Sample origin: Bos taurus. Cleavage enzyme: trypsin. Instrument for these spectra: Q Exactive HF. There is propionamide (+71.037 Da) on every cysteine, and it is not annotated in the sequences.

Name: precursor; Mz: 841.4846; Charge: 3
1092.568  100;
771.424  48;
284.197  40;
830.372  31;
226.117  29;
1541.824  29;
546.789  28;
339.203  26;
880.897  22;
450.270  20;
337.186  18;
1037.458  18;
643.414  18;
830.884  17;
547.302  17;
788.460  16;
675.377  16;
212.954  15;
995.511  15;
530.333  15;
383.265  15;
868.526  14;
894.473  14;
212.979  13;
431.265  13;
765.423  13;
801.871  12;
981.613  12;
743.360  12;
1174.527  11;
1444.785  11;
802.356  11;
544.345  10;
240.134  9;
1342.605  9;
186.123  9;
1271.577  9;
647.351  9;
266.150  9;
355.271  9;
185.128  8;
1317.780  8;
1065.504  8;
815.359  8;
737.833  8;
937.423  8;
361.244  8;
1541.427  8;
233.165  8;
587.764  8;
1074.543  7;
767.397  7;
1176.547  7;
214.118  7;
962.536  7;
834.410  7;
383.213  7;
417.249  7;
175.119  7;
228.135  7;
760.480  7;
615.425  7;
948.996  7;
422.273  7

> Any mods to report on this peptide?
No, there is none to report.

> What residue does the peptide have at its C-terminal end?
Residue: lysine (K).

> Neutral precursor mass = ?
It comes to 2521.432 Da, via (m/z − 1.00728) × 3.

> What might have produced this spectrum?
GLLVFLPQLPPAALPTEFAWTIK [very high, 99%]

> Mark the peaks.
y9 1092.568, y14++ 771.424, b3 284.197, internal-PQ 226.117, y14 1541.824, y9++ 546.789, internal-LPQ 339.203, internal-PPAAL 450.270, internal-PPAA 337.186, b6 643.414, y8 995.511, b5 530.333, b4 383.265, b8 868.526, y7 894.473, y6 765.423, b9 981.613, y13 1444.785, internal-PAA 240.134, internal-PPA 266.150, a4 355.271, internal-AL 185.128, b13 1317.780, y3 361.244, y9-H2O 1074.543, y6++ 383.213, a6 615.425

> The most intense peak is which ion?
It is y9 at m/z 1092.568: the last 9 residues (PTEFAWTIK), charge 1+.

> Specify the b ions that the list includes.
b3, b4, b5, b6, b8, b9 and b13.

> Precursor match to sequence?
m/z calculated: 841.4856. Resulting error: -1.1 ppm.